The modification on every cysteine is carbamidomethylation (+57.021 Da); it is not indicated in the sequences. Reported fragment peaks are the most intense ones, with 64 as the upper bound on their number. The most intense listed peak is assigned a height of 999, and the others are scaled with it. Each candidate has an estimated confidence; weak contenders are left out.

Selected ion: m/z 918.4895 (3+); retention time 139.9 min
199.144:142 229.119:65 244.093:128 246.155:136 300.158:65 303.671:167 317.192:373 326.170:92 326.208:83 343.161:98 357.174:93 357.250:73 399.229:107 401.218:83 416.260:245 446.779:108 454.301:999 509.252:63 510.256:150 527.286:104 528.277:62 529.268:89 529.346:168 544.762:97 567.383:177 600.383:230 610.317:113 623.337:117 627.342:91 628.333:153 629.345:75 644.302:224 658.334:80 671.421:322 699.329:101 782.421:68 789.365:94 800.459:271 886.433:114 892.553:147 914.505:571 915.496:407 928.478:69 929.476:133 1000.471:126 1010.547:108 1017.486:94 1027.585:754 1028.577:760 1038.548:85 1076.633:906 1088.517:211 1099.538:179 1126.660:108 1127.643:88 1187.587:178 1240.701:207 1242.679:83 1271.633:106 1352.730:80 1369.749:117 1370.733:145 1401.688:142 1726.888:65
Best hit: NKGVQMMLDAVVDYLPSPLDIPPIK
P(correct): 0.99
Theoretical neutral mass: 2752.4543 Da
Mass error: -2.8 ppm
Intensity explained: 34%
Protein's organism: Streptococcus mutans
Fragment matches:
326.170 → int. PLD
357.250 → y3
399.229 → b4
446.779 → y8(2+)
454.301 → y4
509.252 → b9(2+)
510.256 → int. PSPLD
527.286 → b5
544.762 → b10(2+)
567.383 → y5
623.337 → int. PSPLDI
658.334 → b6
789.365 → b7
892.553 → y8
1000.471 → b9-NH3
1017.486 → b9
1076.633 → y10
1088.517 → b10
1187.587 → b11
1401.688 → b13
Apparently also in the isolation window: VVAQQTPGFVGADLENVLNEAALVAAR/3 at m/z 918.16, with b2 199.144, y2 246.155, y3 317.192, y4 416.260, y5 529.346, y6 600.383, b6 627.342, y7 671.421, y8 800.459, y9 914.505, y10 1027.585, y11 1126.660, y12 1240.701, y13 1369.749

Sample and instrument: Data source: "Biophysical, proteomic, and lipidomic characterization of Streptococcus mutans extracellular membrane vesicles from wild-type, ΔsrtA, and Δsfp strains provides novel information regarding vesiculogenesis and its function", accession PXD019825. The sample material stems from Streptococcus mutans serotype C. Proteolytic enzyme: trypsin. The spectra were recorded on Q Exactive HF.